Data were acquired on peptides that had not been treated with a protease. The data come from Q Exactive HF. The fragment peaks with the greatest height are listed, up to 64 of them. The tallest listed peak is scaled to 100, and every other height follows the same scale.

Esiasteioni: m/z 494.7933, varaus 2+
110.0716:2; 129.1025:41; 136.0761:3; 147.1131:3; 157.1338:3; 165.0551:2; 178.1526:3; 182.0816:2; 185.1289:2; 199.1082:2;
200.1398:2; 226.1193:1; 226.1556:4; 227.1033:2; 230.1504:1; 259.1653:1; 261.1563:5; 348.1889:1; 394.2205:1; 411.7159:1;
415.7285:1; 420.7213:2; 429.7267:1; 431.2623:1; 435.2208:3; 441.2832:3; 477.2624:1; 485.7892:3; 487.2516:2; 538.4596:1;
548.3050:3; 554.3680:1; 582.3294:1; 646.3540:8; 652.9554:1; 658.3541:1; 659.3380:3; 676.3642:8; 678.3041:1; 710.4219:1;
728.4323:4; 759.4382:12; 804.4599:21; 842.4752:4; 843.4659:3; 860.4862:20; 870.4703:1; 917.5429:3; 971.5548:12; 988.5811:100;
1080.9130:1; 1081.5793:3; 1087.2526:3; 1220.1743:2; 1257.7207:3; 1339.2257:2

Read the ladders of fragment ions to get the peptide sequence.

At charge 2+, a precursor m/z of 494.7933 gives a neutral mass of 987.572 Da.

Series: y; read from: C-terminus; start: water plus a proton (19.018):
y1 147.1131: +128.0953 = K
y2 261.1563: +114.0432 = N
y3 348.1889: +87.0326 = S
y4 435.2208: +87.0319 = S
y5 548.3050: +113.0842 = L/I
y6 676.3642: +128.0592 = Q
y7 804.4599: +128.0957 = K
y8 917.5429: +113.0830 = L/I
From the final y ion to the full peptide (MH+): 71.04 = A

b ladder (N-terminus first), start = proton (1.007):
b2 185.1289: +184.1216 = a gap (could be A + L/I, in either order)
b4 441.2832: +256.1543 = a gap (could be K + Q, in either order)
b5 554.3680: +113.0848 = L/I
b7 728.4323: +174.0643 = a gap (could be A + C, or S + S, in either order)
b8 842.4752: +114.0429 = N
MH+ minus water minus the last b ion: 128.09 = K

Calculated mass 987.571 Da; matched peptide ALKQISSNK. The mass differences alone cannot distinguish L from I.

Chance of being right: 99%
Peak annotations: 988.5811 = p | 129.1025 = y1-H2O | 804.4599 = y7 | 676.3642 = y6 | 261.1563 = y2 | 728.4323 = b7 | 842.4752 = b8 | 548.3050 = y5 | 157.1338 = a2 | 485.7892 = p-H2O++ | 147.1131 = y1 | 435.2208 = y4 | 659.3380 = y6-NH3 | 441.2832 = b4 | 917.5429 = y8 | 185.1289 = b2 | 658.3541 = y6-H2O | 710.4219 = b7-H2O | 554.3680 = b5 | 348.1889 = y3 | 394.2205 = y7-NH3++